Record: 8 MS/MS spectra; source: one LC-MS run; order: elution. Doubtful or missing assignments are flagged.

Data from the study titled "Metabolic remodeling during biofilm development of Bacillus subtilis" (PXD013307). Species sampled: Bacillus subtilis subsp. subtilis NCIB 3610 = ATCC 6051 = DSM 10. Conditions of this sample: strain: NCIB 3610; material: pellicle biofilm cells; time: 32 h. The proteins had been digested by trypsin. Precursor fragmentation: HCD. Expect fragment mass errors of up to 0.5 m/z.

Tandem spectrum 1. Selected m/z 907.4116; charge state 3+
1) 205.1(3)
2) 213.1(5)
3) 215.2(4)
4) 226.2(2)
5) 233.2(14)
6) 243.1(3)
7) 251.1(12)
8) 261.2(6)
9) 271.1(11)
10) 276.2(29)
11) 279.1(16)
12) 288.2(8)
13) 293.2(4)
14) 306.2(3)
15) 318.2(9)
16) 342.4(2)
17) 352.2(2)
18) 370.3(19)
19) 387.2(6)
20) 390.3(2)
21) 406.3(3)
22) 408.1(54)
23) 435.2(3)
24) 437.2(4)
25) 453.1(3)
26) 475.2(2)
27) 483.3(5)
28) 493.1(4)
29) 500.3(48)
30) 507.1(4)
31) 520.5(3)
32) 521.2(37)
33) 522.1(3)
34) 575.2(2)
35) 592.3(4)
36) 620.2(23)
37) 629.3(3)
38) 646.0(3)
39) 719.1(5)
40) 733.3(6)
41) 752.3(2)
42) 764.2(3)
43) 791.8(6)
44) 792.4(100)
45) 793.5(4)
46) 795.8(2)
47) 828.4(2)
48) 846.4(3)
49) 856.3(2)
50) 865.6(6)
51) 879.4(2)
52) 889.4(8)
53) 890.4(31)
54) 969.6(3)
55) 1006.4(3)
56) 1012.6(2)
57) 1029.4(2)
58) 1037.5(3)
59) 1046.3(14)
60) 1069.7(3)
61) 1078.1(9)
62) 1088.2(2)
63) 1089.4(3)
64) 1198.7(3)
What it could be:
1. IFGFTPTNGMHNIHM[+15.9949]NQGNAMDTR (tentative, 45%)
2. IFGFTPTNGM[+15.9949]HNIHMNQGNAMDTR (tentative, 45%)
The fragments leave the site open.
What each peak is for the leading candidate:
1) 205.1(3) "?"
2) 213.1(5) "?"
3) 215.2(4) "?"
4) 226.2(2) "?"
5) 233.2(14) "a2"
6) 243.1(3) "b2-H2O"
7) 251.1(12) "?"
8) 261.2(6) "b2"
9) 271.1(11) "?"
10) 276.2(29) "y2"
11) 279.1(16) "?"
12) 288.2(8) "?"
13) 293.2(4) "?"
14) 306.2(3) "?"
15) 318.2(9) "b3"
16) 342.4(2) "?"
17) 352.2(2) "?"
18) 370.3(19) "?"
19) 387.2(6) "?"
20) 390.3(2) "?"
21) 406.3(3) "?"
22) 408.1(54) "?"
23) 435.2(3) "?"
24) 437.2(4) "?"
25) 453.1(3) "?"
26) 475.2(2) "?"
27) 483.3(5) "?"
28) 493.1(4) "?"
29) 500.3(48) "?"
30) 507.1(4) "?"
31) 520.5(3) "?"
32) 521.2(37) "?"
33) 522.1(3) "?"
34) 575.2(2) "?"
35) 592.3(4) "?"
36) 620.2(23) "?"
37) 629.3(3) "?"
38) 646.0(3) "?"
39) 719.1(5) "?"
40) 733.3(6) "?"
41) 752.3(2) "?"
42) 764.2(3) "?"
43) 791.8(6) "?"
44) 792.4(100) "?"
45) 793.5(4) "?"
46) 795.8(2) "?"
47) 828.4(2) "?"
48) 846.4(3) "?"
49) 856.3(2) "?"
50) 865.6(6) "?"
51) 879.4(2) "?"
52) 889.4(8) "?"
53) 890.4(31) "?"
54) 969.6(3) "?"
55) 1006.4(3) "y9"
56) 1012.6(2) "?"
57) 1029.4(2) "?"
58) 1037.5(3) "?"
59) 1046.3(14) "?"
60) 1069.7(3) "?"
61) 1078.1(9) "y19++"
62) 1088.2(2) "?"
63) 1089.4(3) "?"
64) 1198.7(3) "?"

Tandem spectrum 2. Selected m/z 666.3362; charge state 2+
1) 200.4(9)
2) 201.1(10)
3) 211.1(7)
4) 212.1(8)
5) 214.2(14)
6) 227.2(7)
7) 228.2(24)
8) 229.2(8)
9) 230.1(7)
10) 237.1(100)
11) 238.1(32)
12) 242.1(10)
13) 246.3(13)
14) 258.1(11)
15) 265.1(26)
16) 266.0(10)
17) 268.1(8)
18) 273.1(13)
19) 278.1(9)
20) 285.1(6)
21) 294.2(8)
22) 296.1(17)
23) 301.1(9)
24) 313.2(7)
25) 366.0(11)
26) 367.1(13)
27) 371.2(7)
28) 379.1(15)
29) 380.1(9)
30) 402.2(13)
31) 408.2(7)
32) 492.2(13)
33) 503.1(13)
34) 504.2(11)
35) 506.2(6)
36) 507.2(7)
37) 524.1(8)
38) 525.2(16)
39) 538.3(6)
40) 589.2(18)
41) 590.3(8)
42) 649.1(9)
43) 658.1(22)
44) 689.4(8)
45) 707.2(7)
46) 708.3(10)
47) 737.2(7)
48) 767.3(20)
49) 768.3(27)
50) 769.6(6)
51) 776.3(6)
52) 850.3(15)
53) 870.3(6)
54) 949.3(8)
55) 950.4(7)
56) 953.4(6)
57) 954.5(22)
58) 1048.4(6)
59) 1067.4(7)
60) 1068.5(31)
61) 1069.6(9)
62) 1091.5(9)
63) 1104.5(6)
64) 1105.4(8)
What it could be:
1. TYNWTYTGVVK (firm, 99%)
What each peak is:
1) 200.4(9) "?"
2) 201.1(10) "?"
3) 211.1(7) "?"
4) 212.1(8) "?"
5) 214.2(14) "?"
6) 227.2(7) "?"
7) 228.2(24) "y2-H2O"
8) 229.2(8) "?"
9) 230.1(7) "?"
10) 237.1(100) "a2"
11) 238.1(32) "?"
12) 242.1(10) "?"
13) 246.3(13) "y2"
14) 258.1(11) "?"
15) 265.1(26) "b2"
16) 266.0(10) "?"
17) 268.1(8) "?"
18) 273.1(13) "?"
19) 278.1(9) "?"
20) 285.1(6) "?"
21) 294.2(8) "?"
22) 296.1(17) "?"
23) 301.1(9) "?"
24) 313.2(7) "?"
25) 366.0(11) "?"
26) 367.1(13) "?"
27) 371.2(7) "?"
28) 379.1(15) "b3"
29) 380.1(9) "?"
30) 402.2(13) "y4"
31) 408.2(7) "?"
32) 492.2(13) "?"
33) 503.1(13) "y5"
34) 504.2(11) "?"
35) 506.2(6) "?"
36) 507.2(7) "?"
37) 524.1(8) "?"
38) 525.2(16) "?"
39) 538.3(6) "?"
40) 589.2(18) "?"
41) 590.3(8) "?"
42) 649.1(9) "b5-NH3"
43) 658.1(22) "prec-NH3++"
44) 689.4(8) "?"
45) 707.2(7) "?"
46) 708.3(10) "?"
47) 737.2(7) "?"
48) 767.3(20) "y7"
49) 768.3(27) "?"
50) 769.6(6) "?"
51) 776.3(6) "?"
52) 850.3(15) "?"
53) 870.3(6) "?"
54) 949.3(8) "?"
55) 950.4(7) "?"
56) 953.4(6) "y8"
57) 954.5(22) "?"
58) 1048.4(6) "?"
59) 1067.4(7) "y9"
60) 1068.5(31) "b9-H2O"
61) 1069.6(9) "b9-H2O iso1"
62) 1091.5(9) "?"
63) 1104.5(6) "?"
64) 1105.4(8) "?"

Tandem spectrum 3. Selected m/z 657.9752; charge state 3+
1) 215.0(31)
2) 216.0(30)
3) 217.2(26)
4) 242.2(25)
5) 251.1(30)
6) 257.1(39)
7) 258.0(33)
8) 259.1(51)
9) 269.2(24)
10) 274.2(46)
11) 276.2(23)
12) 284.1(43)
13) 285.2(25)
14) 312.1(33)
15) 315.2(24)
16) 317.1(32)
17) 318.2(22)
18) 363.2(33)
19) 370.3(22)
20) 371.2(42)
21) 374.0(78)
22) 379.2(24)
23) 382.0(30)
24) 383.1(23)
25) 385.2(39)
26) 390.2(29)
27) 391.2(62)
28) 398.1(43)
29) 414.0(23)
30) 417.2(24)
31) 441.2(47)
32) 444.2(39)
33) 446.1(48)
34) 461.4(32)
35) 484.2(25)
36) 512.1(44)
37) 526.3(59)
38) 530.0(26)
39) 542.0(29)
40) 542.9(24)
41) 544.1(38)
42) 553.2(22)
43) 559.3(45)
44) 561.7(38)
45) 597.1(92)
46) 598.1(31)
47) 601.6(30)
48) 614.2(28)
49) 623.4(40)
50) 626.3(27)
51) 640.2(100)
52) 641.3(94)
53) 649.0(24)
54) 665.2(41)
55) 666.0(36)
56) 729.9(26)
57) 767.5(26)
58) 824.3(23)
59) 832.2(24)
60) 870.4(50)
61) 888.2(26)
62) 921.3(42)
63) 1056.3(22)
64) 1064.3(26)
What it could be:
1. YGVVGQETC[+57.0215]GPGGIAYGMR (good, 90%)
What each peak is:
1) 215.0(31) "?"
2) 216.0(30) "?"
3) 217.2(26) "?"
4) 242.2(25) "?"
5) 251.1(30) "?"
6) 257.1(39) "?"
7) 258.0(33) "?"
8) 259.1(51) "?"
9) 269.2(24) "?"
10) 274.2(46) "?"
11) 276.2(23) "?"
12) 284.1(43) "?"
13) 285.2(25) "?"
14) 312.1(33) "?"
15) 315.2(24) "?"
16) 317.1(32) "?"
17) 318.2(22) "?"
18) 363.2(33) "y3"
19) 370.3(22) "?"
20) 371.2(42) "?"
21) 374.0(78) "?"
22) 379.2(24) "?"
23) 382.0(30) "?"
24) 383.1(23) "?"
25) 385.2(39) "?"
26) 390.2(29) "?"
27) 391.2(62) "?"
28) 398.1(43) "?"
29) 414.0(23) "?"
30) 417.2(24) "?"
31) 441.2(47) "?"
32) 444.2(39) "?"
33) 446.1(48) "?"
34) 461.4(32) "y9++"
35) 484.2(25) "?"
36) 512.1(44) "?"
37) 526.3(59) "y4 or b10++"
38) 530.0(26) "?"
39) 542.0(29) "?"
40) 542.9(24) "?"
41) 544.1(38) "?"
42) 553.2(22) "?"
43) 559.3(45) "?"
44) 561.7(38) "?"
45) 597.1(92) "y5"
46) 598.1(31) "y5 iso1"
47) 601.6(30) "?"
48) 614.2(28) "?"
49) 623.4(40) "?"
50) 626.3(27) "?"
51) 640.2(100) "?"
52) 641.3(94) "?"
53) 649.0(24) "?"
54) 665.2(41) "?"
55) 666.0(36) "?"
56) 729.9(26) "?"
57) 767.5(26) "y7"
58) 824.3(23) "y8"
59) 832.2(24) "?"
60) 870.4(50) "?"
61) 888.2(26) "?"
62) 921.3(42) "y9"
63) 1056.3(22) "?"
64) 1064.3(26) "?"

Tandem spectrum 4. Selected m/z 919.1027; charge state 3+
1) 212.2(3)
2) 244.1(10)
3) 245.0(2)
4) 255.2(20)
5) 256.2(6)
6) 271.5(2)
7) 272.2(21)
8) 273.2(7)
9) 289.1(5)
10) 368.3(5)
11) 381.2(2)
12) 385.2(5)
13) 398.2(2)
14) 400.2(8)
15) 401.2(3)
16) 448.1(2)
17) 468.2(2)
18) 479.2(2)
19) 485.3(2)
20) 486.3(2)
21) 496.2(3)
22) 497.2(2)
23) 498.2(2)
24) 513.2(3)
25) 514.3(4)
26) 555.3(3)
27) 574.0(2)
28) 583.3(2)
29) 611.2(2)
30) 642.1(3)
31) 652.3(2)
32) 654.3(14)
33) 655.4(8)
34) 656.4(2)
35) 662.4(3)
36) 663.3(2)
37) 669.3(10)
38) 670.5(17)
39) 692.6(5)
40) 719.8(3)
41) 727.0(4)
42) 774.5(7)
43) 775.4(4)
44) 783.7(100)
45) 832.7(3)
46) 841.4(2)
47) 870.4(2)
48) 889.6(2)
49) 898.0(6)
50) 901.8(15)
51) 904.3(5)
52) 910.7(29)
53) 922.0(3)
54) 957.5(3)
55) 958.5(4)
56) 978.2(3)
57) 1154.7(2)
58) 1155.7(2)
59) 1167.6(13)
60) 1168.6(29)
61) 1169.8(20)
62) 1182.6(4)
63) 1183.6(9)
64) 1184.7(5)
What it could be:
1. M[+15.9949]YHYFYGPALIPYFSHTHNPQR (good, 90%)
What each peak is:
1) 212.2(3) "?"
2) 244.1(10) "?"
3) 245.0(2) "?"
4) 255.2(20) "?"
5) 256.2(6) "?"
6) 271.5(2) "?"
7) 272.2(21) "?"
8) 273.2(7) "?"
9) 289.1(5) "?"
10) 368.3(5) "?"
11) 381.2(2) "?"
12) 385.2(5) "?"
13) 398.2(2) "?"
14) 400.2(8) "y3"
15) 401.2(3) "y3 iso1"
16) 448.1(2) "b3"
17) 468.2(2) "?"
18) 479.2(2) "?"
19) 485.3(2) "?"
20) 486.3(2) "?"
21) 496.2(3) "y4-H2O"
22) 497.2(2) "?"
23) 498.2(2) "?"
24) 513.2(3) "?"
25) 514.3(4) "y4"
26) 555.3(3) "?"
27) 574.0(2) "?"
28) 583.3(2) "?"
29) 611.2(2) "?"
30) 642.1(3) "?"
31) 652.3(2) "?"
32) 654.3(14) "?"
33) 655.4(8) "?"
34) 656.4(2) "?"
35) 662.4(3) "?"
36) 663.3(2) "?"
37) 669.3(10) "?"
38) 670.5(17) "?"
39) 692.6(5) "y11++"
40) 719.8(3) "?"
41) 727.0(4) "?"
42) 774.5(7) "?"
43) 775.4(4) "?"
44) 783.7(100) "?"
45) 832.7(3) "?"
46) 841.4(2) "?"
47) 870.4(2) "?"
48) 889.6(2) "?"
49) 898.0(6) "?"
50) 901.8(15) "?"
51) 904.3(5) "?"
52) 910.7(29) "?"
53) 922.0(3) "?"
54) 957.5(3) "?"
55) 958.5(4) "y8-H2O"
56) 978.2(3) "b7"
57) 1154.7(2) "?"
58) 1155.7(2) "?"
59) 1167.6(13) "?"
60) 1168.6(29) "?"
61) 1169.8(20) "?"
62) 1182.6(4) "?"
63) 1183.6(9) "?"
64) 1184.7(5) "?"

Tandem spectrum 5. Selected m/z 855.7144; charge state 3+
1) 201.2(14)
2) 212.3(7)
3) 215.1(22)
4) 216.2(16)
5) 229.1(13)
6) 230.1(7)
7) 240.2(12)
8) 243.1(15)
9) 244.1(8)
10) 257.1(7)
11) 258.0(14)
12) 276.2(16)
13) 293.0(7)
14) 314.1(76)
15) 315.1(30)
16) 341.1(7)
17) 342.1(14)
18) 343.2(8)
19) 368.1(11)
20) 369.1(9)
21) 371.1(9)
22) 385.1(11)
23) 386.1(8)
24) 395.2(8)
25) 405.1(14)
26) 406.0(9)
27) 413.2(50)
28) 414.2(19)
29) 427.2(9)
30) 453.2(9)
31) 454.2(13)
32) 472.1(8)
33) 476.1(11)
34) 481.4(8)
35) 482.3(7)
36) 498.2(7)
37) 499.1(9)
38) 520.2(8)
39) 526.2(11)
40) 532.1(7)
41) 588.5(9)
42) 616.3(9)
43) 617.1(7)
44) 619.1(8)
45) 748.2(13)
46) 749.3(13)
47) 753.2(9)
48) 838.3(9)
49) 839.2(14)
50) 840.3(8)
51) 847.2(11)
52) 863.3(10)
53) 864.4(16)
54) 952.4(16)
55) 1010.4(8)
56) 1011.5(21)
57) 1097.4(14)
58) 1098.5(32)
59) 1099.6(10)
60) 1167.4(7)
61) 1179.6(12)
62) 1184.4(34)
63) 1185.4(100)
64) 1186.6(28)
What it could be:
1. LEQQEYEEFLM[+15.9949]LNEHYYDR (good, 90%)
What each peak is:
1) 201.2(14) "?"
2) 212.3(7) "?"
3) 215.1(22) "a2"
4) 216.2(16) "?"
5) 229.1(13) "?"
6) 230.1(7) "?"
7) 240.2(12) "?"
8) 243.1(15) "b2"
9) 244.1(8) "?"
10) 257.1(7) "?"
11) 258.0(14) "?"
12) 276.2(16) "?"
13) 293.0(7) "?"
14) 314.1(76) "?"
15) 315.1(30) "?"
16) 341.1(7) "?"
17) 342.1(14) "?"
18) 343.2(8) "?"
19) 368.1(11) "?"
20) 369.1(9) "?"
21) 371.1(9) "b3"
22) 385.1(11) "?"
23) 386.1(8) "?"
24) 395.2(8) "?"
25) 405.1(14) "?"
26) 406.0(9) "?"
27) 413.2(50) "?"
28) 414.2(19) "?"
29) 427.2(9) "?"
30) 453.2(9) "y3"
31) 454.2(13) "?"
32) 472.1(8) "?"
33) 476.1(11) "?"
34) 481.4(8) "?"
35) 482.3(7) "?"
36) 498.2(7) "?"
37) 499.1(9) "b4 or y7++"
38) 520.2(8) "?"
39) 526.2(11) "?"
40) 532.1(7) "?"
41) 588.5(9) "?"
42) 616.3(9) "y4"
43) 617.1(7) "?"
44) 619.1(8) "?"
45) 748.2(13) "?"
46) 749.3(13) "?"
47) 753.2(9) "y5"
48) 838.3(9) "?"
49) 839.2(14) "?"
50) 840.3(8) "?"
51) 847.2(11) "?"
52) 863.3(10) "?"
53) 864.4(16) "y6-H2O"
54) 952.4(16) "?"
55) 1010.4(8) "?"
56) 1011.5(21) "?"
57) 1097.4(14) "?"
58) 1098.5(32) "y16++"
59) 1099.6(10) "?"
60) 1167.4(7) "?"
61) 1179.6(12) "?"
62) 1184.4(34) "?"
63) 1185.4(100) "?"
64) 1186.6(28) "?"

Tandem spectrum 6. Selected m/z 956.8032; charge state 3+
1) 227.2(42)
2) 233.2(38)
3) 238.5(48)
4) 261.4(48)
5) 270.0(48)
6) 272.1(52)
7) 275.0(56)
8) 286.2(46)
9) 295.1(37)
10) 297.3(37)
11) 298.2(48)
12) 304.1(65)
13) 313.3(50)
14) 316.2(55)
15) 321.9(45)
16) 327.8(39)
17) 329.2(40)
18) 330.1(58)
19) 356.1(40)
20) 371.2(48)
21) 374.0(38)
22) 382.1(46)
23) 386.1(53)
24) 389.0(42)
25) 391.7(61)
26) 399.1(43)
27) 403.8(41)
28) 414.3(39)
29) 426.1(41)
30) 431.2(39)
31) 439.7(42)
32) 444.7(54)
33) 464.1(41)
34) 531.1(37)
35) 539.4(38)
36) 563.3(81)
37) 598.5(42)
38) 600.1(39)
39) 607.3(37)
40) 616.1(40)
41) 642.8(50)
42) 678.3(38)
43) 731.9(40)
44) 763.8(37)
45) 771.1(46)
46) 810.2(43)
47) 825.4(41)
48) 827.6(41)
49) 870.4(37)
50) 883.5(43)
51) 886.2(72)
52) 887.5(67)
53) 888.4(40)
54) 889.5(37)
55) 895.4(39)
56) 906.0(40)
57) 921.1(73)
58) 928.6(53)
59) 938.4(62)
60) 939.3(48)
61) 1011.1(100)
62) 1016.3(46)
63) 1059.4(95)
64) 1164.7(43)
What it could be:
1. QAIITAIHHMEENPSHYAFDLQFR (good, 90%)
What each peak is:
1) 227.2(42) "?"
2) 233.2(38) "?"
3) 238.5(48) "?"
4) 261.4(48) "?"
5) 270.0(48) "?"
6) 272.1(52) "?"
7) 275.0(56) "?"
8) 286.2(46) "?"
9) 295.1(37) "?"
10) 297.3(37) "?"
11) 298.2(48) "?"
12) 304.1(65) "?"
13) 313.3(50) "?"
14) 316.2(55) "?"
15) 321.9(45) "?"
16) 327.8(39) "?"
17) 329.2(40) "?"
18) 330.1(58) "?"
19) 356.1(40) "?"
20) 371.2(48) "?"
21) 374.0(38) "?"
22) 382.1(46) "?"
23) 386.1(53) "?"
24) 389.0(42) "?"
25) 391.7(61) "?"
26) 399.1(43) "?"
27) 403.8(41) "?"
28) 414.3(39) "?"
29) 426.1(41) "b4"
30) 431.2(39) "?"
31) 439.7(42) "?"
32) 444.7(54) "?"
33) 464.1(41) "?"
34) 531.1(37) "?"
35) 539.4(38) "?"
36) 563.3(81) "y4"
37) 598.5(42) "?"
38) 600.1(39) "?"
39) 607.3(37) "?"
40) 616.1(40) "?"
41) 642.8(50) "?"
42) 678.3(38) "y5"
43) 731.9(40) "?"
44) 763.8(37) "?"
45) 771.1(46) "?"
46) 810.2(43) "?"
47) 825.4(41) "y6"
48) 827.6(41) "?"
49) 870.4(37) "?"
50) 883.5(43) "?"
51) 886.2(72) "?"
52) 887.5(67) "?"
53) 888.4(40) "?"
54) 889.5(37) "?"
55) 895.4(39) "?"
56) 906.0(40) "?"
57) 921.1(73) "?"
58) 928.6(53) "?"
59) 938.4(62) "?"
60) 939.3(48) "?"
61) 1011.1(100) "y16++"
62) 1016.3(46) "?"
63) 1059.4(95) "y8"
64) 1164.7(43) "?"

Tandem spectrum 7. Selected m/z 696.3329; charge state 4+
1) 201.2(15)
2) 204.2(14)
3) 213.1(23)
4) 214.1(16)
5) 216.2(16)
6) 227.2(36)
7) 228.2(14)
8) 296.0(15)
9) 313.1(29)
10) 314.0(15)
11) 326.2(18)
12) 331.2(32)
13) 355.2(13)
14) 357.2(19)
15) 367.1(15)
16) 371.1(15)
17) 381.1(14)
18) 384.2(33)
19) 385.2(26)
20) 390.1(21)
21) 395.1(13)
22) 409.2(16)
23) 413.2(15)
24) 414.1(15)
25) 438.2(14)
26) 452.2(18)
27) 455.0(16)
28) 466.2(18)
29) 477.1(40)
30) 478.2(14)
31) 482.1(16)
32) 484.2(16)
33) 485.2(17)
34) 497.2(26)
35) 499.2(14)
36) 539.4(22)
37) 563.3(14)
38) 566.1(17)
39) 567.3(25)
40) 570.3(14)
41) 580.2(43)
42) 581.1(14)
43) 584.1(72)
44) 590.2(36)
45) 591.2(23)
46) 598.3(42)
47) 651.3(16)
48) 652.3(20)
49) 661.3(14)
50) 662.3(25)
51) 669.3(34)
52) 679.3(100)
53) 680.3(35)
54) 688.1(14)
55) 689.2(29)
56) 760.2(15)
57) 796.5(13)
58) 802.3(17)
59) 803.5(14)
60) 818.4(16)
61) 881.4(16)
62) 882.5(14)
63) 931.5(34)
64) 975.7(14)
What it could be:
1. SGNPDIMDGVDPHMVIGAGTEVISGEGK (good, 90%)
What each peak is:
1) 201.2(15) "?"
2) 204.2(14) "y2"
3) 213.1(23) "?"
4) 214.1(16) "?"
5) 216.2(16) "?"
6) 227.2(36) "?"
7) 228.2(14) "?"
8) 296.0(15) "?"
9) 313.1(29) "?"
10) 314.0(15) "?"
11) 326.2(18) "?"
12) 331.2(32) "?"
13) 355.2(13) "?"
14) 357.2(19) "?"
15) 367.1(15) "?"
16) 371.1(15) "?"
17) 381.1(14) "?"
18) 384.2(33) "?"
19) 385.2(26) "?"
20) 390.1(21) "y4"
21) 395.1(13) "?"
22) 409.2(16) "?"
23) 413.2(15) "?"
24) 414.1(15) "?"
25) 438.2(14) "?"
26) 452.2(18) "?"
27) 455.0(16) "?"
28) 466.2(18) "?"
29) 477.1(40) "y5"
30) 478.2(14) "y5 iso1"
31) 482.1(16) "?"
32) 484.2(16) "?"
33) 485.2(17) "?"
34) 497.2(26) "?"
35) 499.2(14) "?"
36) 539.4(22) "?"
37) 563.3(14) "?"
38) 566.1(17) "?"
39) 567.3(25) "?"
40) 570.3(14) "?"
41) 580.2(43) "?"
42) 581.1(14) "?"
43) 584.1(72) "b6"
44) 590.2(36) "y6"
45) 591.2(23) "?"
46) 598.3(42) "?"
47) 651.3(16) "?"
48) 652.3(20) "?"
49) 661.3(14) "?"
50) 662.3(25) "?"
51) 669.3(34) "?"
52) 679.3(100) "?"
53) 680.3(35) "?"
54) 688.1(14) "?"
55) 689.2(29) "y7"
56) 760.2(15) "?"
57) 796.5(13) "?"
58) 802.3(17) "?"
59) 803.5(14) "?"
60) 818.4(16) "y8"
61) 881.4(16) "?"
62) 882.5(14) "?"
63) 931.5(34) "?"
64) 975.7(14) "?"

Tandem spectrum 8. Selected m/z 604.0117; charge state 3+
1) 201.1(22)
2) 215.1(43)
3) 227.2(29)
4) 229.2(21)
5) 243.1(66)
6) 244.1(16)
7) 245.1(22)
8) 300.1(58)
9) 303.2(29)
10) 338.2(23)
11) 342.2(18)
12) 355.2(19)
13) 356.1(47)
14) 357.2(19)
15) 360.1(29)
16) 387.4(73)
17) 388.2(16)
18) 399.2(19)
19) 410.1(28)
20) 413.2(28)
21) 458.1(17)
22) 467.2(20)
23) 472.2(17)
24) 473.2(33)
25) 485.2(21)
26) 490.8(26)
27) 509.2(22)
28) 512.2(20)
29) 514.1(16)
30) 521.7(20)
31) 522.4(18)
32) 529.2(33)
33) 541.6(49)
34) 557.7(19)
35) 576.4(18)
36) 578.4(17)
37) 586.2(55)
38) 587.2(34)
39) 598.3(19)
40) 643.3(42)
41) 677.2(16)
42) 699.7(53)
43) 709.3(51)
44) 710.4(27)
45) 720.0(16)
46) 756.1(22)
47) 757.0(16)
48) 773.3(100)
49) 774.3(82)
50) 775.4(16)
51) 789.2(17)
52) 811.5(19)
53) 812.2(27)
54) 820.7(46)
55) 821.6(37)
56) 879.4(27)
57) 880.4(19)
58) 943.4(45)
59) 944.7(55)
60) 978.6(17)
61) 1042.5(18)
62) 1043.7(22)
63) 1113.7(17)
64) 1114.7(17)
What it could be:
1. AVELLELVGIPM[+15.9949]PEKR (firm, 99%)
What each peak is:
1) 201.1(22) "?"
2) 215.1(43) "?"
3) 227.2(29) "?"
4) 229.2(21) "?"
5) 243.1(66) "?"
6) 244.1(16) "?"
7) 245.1(22) "?"
8) 300.1(58) "b3"
9) 303.2(29) "y2"
10) 338.2(23) "?"
11) 342.2(18) "?"
12) 355.2(19) "?"
13) 356.1(47) "?"
14) 357.2(19) "?"
15) 360.1(29) "?"
16) 387.4(73) "y6++"
17) 388.2(16) "?"
18) 399.2(19) "?"
19) 410.1(28) "?"
20) 413.2(28) "b4"
21) 458.1(17) "?"
22) 467.2(20) "?"
23) 472.2(17) "y8++"
24) 473.2(33) "?"
25) 485.2(21) "?"
26) 490.8(26) "?"
27) 509.2(22) "?"
28) 512.2(20) "y4-NH3"
29) 514.1(16) "?"
30) 521.7(20) "y9++"
31) 522.4(18) "?"
32) 529.2(33) "y4"
33) 541.6(49) "?"
34) 557.7(19) "?"
35) 576.4(18) "?"
36) 578.4(17) "y10++"
37) 586.2(55) "?"
38) 587.2(34) "?"
39) 598.3(19) "prec-H2O+++"
40) 643.3(42) "y11++"
41) 677.2(16) "?"
42) 699.7(53) "y12++"
43) 709.3(51) "?"
44) 710.4(27) "?"
45) 720.0(16) "?"
46) 756.1(22) "y13++"
47) 757.0(16) "?"
48) 773.3(100) "y6"
49) 774.3(82) "?"
50) 775.4(16) "?"
51) 789.2(17) "?"
52) 811.5(19) "?"
53) 812.2(27) "?"
54) 820.7(46) "y14++"
55) 821.6(37) "?"
56) 879.4(27) "?"
57) 880.4(19) "?"
58) 943.4(45) "y8"
59) 944.7(55) "?"
60) 978.6(17) "?"
61) 1042.5(18) "y9"
62) 1043.7(22) "?"
63) 1113.7(17) "?"
64) 1114.7(17) "?"